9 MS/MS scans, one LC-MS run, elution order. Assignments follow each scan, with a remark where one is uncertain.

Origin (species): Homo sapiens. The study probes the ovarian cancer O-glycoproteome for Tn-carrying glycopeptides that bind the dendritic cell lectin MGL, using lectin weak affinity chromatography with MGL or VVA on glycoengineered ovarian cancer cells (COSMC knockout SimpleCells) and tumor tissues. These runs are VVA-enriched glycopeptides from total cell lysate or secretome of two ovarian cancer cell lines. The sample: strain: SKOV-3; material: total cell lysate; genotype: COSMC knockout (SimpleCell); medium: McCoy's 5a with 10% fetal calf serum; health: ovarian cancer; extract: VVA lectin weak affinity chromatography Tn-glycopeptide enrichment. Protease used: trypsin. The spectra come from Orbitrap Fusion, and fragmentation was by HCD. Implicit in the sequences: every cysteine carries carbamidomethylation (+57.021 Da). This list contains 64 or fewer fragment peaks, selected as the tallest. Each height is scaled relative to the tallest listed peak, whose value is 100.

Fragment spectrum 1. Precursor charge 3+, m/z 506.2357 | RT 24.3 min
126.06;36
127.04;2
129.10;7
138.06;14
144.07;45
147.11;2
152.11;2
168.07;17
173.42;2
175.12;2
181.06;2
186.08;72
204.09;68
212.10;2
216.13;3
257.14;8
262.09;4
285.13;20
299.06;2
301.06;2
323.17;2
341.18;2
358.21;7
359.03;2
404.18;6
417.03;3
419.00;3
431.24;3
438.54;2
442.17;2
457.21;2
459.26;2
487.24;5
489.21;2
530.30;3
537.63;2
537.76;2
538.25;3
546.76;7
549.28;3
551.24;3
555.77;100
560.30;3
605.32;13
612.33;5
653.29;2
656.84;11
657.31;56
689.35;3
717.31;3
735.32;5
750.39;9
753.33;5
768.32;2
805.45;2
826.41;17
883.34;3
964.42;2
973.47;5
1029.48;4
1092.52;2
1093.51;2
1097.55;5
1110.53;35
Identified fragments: 147.11 (y1 +K) | 358.21 (y3 +PN) | 459.26 (y4 +T) | 560.30 (y5 +T) | 689.35 (y6 +E) | 826.41 (y7 +H) | 973.47 (y8 +F) | 487.24 (y8(2+)) | 285.13 (b2 +HF) | 551.24 (b4 +HE) | 753.33 (b6 +TT) | 964.42 (b8 +PN) | 129.10 (y1-H2O) | 341.18 (y3-NH3) | 404.18 (b3-H2O) | 735.32 (b6-H2O) | 257.14 (a2) | 138.06 (HexNAc fragment oxonium) | 144.07 (HexNAc fragment oxonium) | 168.07 (HexNAc-2H2O oxonium) | 186.08 (HexNAc-H2O oxonium) | 204.09 (HexNAc oxonium) | 438.54 (Y1(3+)) | 555.77 (Y0(2+)) | 657.31 (Y1(2+)) | 1110.53 (Y0) | 212.10 (int(PN))
Peptide: HFHETTPNK with O-linked sugar of composition HexNAc2 (+406.159 Da) (unlocalised)
Certainty: 0.90

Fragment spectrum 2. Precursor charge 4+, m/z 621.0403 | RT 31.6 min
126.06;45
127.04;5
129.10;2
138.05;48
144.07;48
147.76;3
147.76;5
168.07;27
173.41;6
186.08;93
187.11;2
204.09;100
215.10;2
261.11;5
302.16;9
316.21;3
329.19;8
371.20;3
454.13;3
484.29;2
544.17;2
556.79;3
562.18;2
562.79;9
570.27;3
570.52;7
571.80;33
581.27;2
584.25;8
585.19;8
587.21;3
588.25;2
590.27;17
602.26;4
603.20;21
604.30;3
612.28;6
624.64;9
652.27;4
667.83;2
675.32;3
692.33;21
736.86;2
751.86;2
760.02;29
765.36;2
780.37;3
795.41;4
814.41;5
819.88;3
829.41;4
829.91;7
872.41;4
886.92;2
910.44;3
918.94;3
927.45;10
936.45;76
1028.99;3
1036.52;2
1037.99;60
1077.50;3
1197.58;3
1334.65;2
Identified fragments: 371.20 (y3 +HSK) | 484.29 (y4 +L) | 795.41 (y7 +SSH) | 910.44 (y8 +D) | 1197.58 (y11 +STV) | 1334.65 (y12 +H) | 667.83 (y12(2+)) | 829.41 (y15(2+) +VSH) | 886.92 (y16(2+) +D) | 215.10 (b2 +VD) | 675.32 (b6) | 1077.50 (b10) | 819.88 (b15(2+)) | 129.10 (y1-H2O) | 187.11 (a2) | 138.05 (HexNAc fragment oxonium) | 144.07 (HexNAc fragment oxonium) | 168.07 (HexNAc-2H2O oxonium) | 186.08 (HexNAc-H2O oxonium) | 204.09 (HexNAc oxonium) | 624.64 (Y0(3+)) | 692.33 (Y1(3+)) | 936.45 (Y0(2+)) | 1037.99 (Y1(2+)) | 829.91 (y15(2+)+i)
Peptide: VDVSHHSTVDSSHLHSK with O-linked sugar of composition HexNAc3 (+609.238 Da); the site is not settled
Certainty: 0.90

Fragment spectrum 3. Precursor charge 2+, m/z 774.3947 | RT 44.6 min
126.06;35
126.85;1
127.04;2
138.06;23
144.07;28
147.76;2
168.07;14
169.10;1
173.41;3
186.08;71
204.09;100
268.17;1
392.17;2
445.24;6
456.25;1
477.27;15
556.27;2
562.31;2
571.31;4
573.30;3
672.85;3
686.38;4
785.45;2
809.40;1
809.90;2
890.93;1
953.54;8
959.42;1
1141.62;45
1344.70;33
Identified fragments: 445.24 (y5) | 573.30 (y6 +Q) | 686.38 (y7 +I) | 785.45 (y8 +V) | 953.54 (y10 +PA) | 477.27 (y10(2+)) | 456.25 (b5) | 556.27 (y6-NH3) | 138.06 (HexNAc fragment oxonium) | 144.07 (HexNAc fragment oxonium) | 168.07 (HexNAc-2H2O oxonium) | 186.08 (HexNAc-H2O oxonium) | 204.09 (HexNAc oxonium) | 571.31 (Y0(2+)) | 672.85 (Y1(2+)) | 1141.62 (Y0) | 1344.70 (Y1) | 169.10 (int(PA)) | 268.17 (int(PAV))
Peptide: STPAVIQGPSGK + O-linked sugar of composition HexNAc2 (+406.159 Da) (site open)
Certainty: 0.90

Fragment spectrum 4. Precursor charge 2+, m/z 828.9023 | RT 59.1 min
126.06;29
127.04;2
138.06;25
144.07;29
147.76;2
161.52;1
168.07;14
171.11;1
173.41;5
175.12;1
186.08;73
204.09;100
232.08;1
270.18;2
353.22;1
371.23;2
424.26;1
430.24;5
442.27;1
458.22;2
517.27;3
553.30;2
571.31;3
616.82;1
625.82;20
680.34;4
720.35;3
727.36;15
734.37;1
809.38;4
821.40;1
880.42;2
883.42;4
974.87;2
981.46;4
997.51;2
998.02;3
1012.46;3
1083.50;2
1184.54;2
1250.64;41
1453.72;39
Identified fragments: 175.12 (y1 +R) | 430.24 (y4 +PAS) | 517.27 (y5 +S) | 680.34 (y6 +Y) | 809.38 (y7 +E) | 880.42 (y8 +A) | 981.46 (y9 +T) | 171.11 (b2 +LG) | 270.18 (b3 +V) | 371.23 (b4 +T) | 442.27 (b5 +A) | 571.31 (b6 +E) | 734.37 (b7 +Y) | 821.40 (b8 +S) | 353.22 (b4-H2O) | 424.26 (b5-H2O) | 553.30 (b6-H2O) | 138.06 (HexNAc fragment oxonium) | 144.07 (HexNAc fragment oxonium) | 168.07 (HexNAc-2H2O oxonium) | 186.08 (HexNAc-H2O oxonium) | 204.09 (HexNAc oxonium) | 625.82 (Y0(2+)) | 727.36 (Y1(2+)) | 1250.64 (Y0) | 1453.72 (Y1)
Peptide: LGVTAEYSPASR and O-linked sugar of composition HexNAc2 (+406.159 Da), position not fixed by the fragments
Certainty: 0.90

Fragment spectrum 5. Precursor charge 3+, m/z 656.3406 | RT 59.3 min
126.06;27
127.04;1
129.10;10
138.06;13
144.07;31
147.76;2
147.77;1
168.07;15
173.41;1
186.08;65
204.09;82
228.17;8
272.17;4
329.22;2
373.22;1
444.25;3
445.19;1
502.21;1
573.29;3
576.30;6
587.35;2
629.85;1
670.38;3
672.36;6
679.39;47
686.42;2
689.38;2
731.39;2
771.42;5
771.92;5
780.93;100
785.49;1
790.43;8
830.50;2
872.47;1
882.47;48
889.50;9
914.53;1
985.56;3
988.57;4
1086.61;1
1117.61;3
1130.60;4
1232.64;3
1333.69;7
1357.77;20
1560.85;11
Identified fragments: 272.17 (y2 +PR) | 373.22 (y3 +T) | 587.35 (y5 +TL) | 686.42 (y6 +V) | 785.49 (y7 +V) | 914.53 (y8 +E) | 1130.60 (y10 +TD) | 629.85 (y11(2+) +K) | 228.17 (b2 +VK) | 329.22 (b3 +T) | 444.25 (b4 +D) | 573.29 (b5 +E) | 672.36 (b6 +V) | 771.42 (b7 +V) | 872.47 (b8 +T) | 985.56 (b9 +L) | 1086.61 (b10 +T) | 138.06 (HexNAc fragment oxonium) | 144.07 (HexNAc fragment oxonium) | 168.07 (HexNAc-2H2O oxonium) | 186.08 (HexNAc-H2O oxonium) | 204.09 (HexNAc oxonium) | 679.39 (Y0(2+)) | 780.93 (Y1(2+)) | 1357.77 (Y0) | 1560.85 (Y1) | 445.19 (int(TDEV))
Peptide: VKTDEVVTLTPR with O-linked sugar of composition HexNAc3 (+609.238 Da) (unlocalised)
Certainty: 0.90

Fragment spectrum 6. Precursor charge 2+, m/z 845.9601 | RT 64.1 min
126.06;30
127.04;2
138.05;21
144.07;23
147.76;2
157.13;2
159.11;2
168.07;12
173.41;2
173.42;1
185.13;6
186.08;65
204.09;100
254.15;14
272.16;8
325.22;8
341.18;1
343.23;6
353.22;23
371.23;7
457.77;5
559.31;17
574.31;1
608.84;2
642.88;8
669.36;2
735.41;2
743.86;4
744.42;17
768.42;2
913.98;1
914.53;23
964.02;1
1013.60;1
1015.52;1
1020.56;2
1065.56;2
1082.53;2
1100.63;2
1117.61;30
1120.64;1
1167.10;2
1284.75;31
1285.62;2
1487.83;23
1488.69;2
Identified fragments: no ion series assigned
Peptide: unknown

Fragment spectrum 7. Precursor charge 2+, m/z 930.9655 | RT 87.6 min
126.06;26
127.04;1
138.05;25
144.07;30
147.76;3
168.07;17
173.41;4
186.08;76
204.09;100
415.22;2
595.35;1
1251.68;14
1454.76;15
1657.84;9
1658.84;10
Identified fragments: no ion series assigned
Peptide: unassigned

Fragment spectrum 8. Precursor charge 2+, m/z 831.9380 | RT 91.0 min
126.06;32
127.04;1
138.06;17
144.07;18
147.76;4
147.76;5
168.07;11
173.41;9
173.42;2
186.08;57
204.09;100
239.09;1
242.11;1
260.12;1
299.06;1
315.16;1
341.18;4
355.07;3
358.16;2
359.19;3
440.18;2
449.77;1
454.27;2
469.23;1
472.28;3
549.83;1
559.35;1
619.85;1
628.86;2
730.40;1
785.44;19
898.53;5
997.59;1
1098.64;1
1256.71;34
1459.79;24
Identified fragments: 559.35 (y5) | 785.44 (y7 +PE) | 898.53 (y8 +I) | 449.77 (y8(2+)) | 997.59 (y9 +V) | 1098.64 (y10 +T) | 549.83 (y10(2+)) | 260.12 (b3 +SAT) | 359.19 (b4 +V) | 472.28 (b5 +I) | 242.11 (b3-H2O) | 341.18 (b4-H2O) | 454.27 (b5-H2O) | 138.06 (HexNAc fragment oxonium) | 144.07 (HexNAc fragment oxonium) | 168.07 (HexNAc-2H2O oxonium) | 186.08 (HexNAc-H2O oxonium) | 204.09 (HexNAc oxonium) | 628.86 (Y0(2+)) | 730.40 (Y1(2+)) | 1256.71 (Y0) | 1459.79 (Y1) | 469.23 (int(PEIE))
Peptide: SATVIPEIEGIK and O-linked sugar of composition HexNAc2 (+406.159 Da), position not fixed by the fragments
Certainty: 0.90

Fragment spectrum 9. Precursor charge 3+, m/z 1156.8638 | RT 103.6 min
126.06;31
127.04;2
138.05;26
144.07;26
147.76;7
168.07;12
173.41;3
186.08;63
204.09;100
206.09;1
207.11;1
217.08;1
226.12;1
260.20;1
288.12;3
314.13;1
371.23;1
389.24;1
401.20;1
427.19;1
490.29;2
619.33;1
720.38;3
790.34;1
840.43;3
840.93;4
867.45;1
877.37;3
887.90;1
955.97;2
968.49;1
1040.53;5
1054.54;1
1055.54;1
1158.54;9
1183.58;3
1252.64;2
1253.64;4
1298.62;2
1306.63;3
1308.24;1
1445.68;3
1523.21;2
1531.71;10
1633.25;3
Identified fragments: 260.20 (y2 +LK) | 389.24 (y3 +E) | 490.29 (y4 +T) | 619.33 (y5 +E) | 720.38 (y6 +T) | 867.45 (y7 +F) | 968.49 (y8 +T) | 1183.58 (y10 +SQ) | 1298.62 (y11 +D) | 1445.68 (y12 +F) | 1306.63 (y23(2+)) | 790.34 (b7) | 877.37 (b8 +S) | 371.23 (y3-H2O) | 207.11 (a2) | 138.05 (HexNAc fragment oxonium) | 144.07 (HexNAc fragment oxonium) | 168.07 (HexNAc-2H2O oxonium) | 186.08 (HexNAc-H2O oxonium) | 204.09 (HexNAc oxonium) | 1531.71 (Y0(2+)) | 1633.25 (Y1(2+)) | 217.08 (int(ES)) | 226.12 (int(PQ)) | 314.13 (int(ESP)) | 427.19 (int(SPQN))
Peptide: SFESPQNSPATEQTIFDSQTFTETELK plus O-linked sugar of composition HexNAc2 (+406.159 Da), site not determined
Certainty: 0.90